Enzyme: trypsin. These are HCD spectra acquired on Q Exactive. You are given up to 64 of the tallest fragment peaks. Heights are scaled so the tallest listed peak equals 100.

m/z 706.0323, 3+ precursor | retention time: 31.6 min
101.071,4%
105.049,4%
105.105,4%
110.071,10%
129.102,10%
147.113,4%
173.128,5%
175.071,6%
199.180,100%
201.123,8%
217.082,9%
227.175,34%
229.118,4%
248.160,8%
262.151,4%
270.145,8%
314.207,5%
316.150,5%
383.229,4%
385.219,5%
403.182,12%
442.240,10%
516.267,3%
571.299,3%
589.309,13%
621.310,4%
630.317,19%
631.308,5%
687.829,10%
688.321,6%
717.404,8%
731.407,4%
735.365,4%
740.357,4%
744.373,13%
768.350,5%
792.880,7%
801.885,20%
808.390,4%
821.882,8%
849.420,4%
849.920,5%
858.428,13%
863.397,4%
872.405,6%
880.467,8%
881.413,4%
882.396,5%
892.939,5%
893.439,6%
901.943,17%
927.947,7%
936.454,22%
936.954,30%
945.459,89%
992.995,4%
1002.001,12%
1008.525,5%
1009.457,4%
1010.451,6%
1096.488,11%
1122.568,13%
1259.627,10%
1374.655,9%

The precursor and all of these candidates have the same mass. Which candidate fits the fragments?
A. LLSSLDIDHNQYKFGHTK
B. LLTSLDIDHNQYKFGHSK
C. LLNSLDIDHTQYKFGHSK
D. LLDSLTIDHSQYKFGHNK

The answer is LLSSLDIDHNQYKFGHTK, option A.

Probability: 99%
Explained peaks:
  101.071 immonium Q
  110.071 immonium H
  129.102 y1-18
  147.113 y1
  173.128 internal LS-28
  175.071 internal SS
  199.180 a2
  201.123 internal LS
  227.175 b2
  229.118 internal LD
  248.160 y2
  314.207 b3
  316.150 internal SLD
  383.229 b4-18
  385.219 y3
  403.182 internal SSLD
  442.240 y4
  571.299 y5-18
  589.309 y5
  621.310 y10-18(2+)
  630.317 y10(2+)
  687.829 y11(2+)
  717.404 y6
  735.365 y12-18(2+)
  744.373 y12(2+)
  792.880 y13-18(2+)
  801.885 y13(2+)
  849.420 y14-18(2+)
  849.920 y14-17(2+)
  858.428 y14(2+)
  880.467 y7
  892.939 y15-18(2+)
  893.439 y15-17(2+)
  901.943 y15(2+)
  936.454 y16-18(2+)
  936.954 y16-17(2+)
  945.459 y16(2+)
  992.995 y17-18(2+)
  1002.001 y17(2+)
  1008.525 y8
  1122.568 y9
  1259.627 y10
  1374.655 y11